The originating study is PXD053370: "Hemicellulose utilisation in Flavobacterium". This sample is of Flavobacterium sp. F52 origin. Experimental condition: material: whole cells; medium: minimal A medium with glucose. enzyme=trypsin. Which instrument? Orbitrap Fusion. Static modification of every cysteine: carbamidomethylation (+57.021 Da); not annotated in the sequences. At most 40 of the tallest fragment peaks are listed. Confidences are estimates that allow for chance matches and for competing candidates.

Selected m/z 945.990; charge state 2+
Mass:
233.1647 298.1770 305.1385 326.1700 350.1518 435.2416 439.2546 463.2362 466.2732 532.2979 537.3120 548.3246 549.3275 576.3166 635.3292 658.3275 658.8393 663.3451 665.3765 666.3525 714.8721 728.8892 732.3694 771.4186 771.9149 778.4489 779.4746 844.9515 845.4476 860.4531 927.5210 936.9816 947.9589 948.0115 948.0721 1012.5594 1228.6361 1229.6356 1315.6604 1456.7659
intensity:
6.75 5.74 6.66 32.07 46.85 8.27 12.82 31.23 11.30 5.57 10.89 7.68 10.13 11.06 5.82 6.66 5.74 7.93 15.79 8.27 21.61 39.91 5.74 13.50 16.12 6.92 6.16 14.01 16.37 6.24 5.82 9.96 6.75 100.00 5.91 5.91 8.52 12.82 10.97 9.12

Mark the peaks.
350.1518 is b3+, 435.2416 is a4+, 463.2362 is b4+, 466.2732 is y3+, 537.3120 is y4+, 548.3246 is a5+, 576.3166 is b5+, 658.3275 is y11++, 663.3451 is b6+, 665.3765 is y5+, 714.8721 is y12++, 732.3694 is b7-H2O+, 771.4186 is y13++, 771.9149 is y13++ isotope, 778.4489 is y6+, 844.9515 is y14++, 845.4476 is y14++ isotope, 936.9816 is p-H2O++, 1012.5594 is y8+, 1228.6361 is y10+, 1229.6356 is y10+ isotope, 1315.6604 is y11+

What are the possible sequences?
AMFILSSESFLQAYKR
Assignment confidence: almost certain

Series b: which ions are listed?
b3, b4, b5 and b6.

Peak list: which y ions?
y3, y4, y5, y6, y8, y10, y11, y12, y13 and y14.

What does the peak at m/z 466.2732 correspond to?
m/z: 466.2732 | Ion: y3+ | Description: the last 3 residues (YKR), charge 1+